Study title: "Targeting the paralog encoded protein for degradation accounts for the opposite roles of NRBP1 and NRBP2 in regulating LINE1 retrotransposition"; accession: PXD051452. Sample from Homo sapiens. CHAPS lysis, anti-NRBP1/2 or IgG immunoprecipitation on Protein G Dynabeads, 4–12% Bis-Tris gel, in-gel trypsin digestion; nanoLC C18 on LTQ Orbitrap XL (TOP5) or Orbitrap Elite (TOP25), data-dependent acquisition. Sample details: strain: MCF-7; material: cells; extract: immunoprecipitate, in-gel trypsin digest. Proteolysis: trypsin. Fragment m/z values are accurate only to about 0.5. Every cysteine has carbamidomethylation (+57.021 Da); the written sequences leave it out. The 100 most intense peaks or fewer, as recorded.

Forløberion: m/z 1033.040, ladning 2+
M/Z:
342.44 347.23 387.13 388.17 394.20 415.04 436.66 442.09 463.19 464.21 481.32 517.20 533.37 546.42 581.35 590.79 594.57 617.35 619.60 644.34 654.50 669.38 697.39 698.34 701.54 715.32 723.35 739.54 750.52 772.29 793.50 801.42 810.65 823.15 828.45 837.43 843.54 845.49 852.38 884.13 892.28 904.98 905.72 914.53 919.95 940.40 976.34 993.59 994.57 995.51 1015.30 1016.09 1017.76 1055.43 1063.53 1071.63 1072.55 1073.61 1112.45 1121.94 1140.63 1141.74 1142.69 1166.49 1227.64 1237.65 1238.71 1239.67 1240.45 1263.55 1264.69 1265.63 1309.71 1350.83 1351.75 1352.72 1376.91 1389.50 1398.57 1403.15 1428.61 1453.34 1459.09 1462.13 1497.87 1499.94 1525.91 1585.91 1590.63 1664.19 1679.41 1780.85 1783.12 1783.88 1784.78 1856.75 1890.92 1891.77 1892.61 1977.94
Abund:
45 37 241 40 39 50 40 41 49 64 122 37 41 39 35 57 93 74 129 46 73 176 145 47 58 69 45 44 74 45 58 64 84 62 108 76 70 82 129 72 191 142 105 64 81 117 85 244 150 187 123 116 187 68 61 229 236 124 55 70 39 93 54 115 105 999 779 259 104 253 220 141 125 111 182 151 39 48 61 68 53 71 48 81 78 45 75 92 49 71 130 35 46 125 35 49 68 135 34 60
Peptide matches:
#1 (+26)-QGAPTSFLPPEASQLKPDR: likely, 70%
Observed mass: 2064.065 Da
Marked peaks:
- y3, 387.13
- y3 isotope, 388.17
- b5-H2O, 463.19
- b5-NH3, 464.21
- b5, 481.32
- y11++, 619.60
- b7-H2O, 697.39
- b7, 715.32
- y6-NH3, 739.54
- b8, 828.45
- y7, 843.54
- y16++, 892.28
- y8, 914.53
- y10, 1140.63
- y11, 1237.65
- y11 isotope, 1238.71
- b13, 1309.71
- y12, 1350.83
- y13, 1497.87
- y16, 1783.12
- b18, 1890.92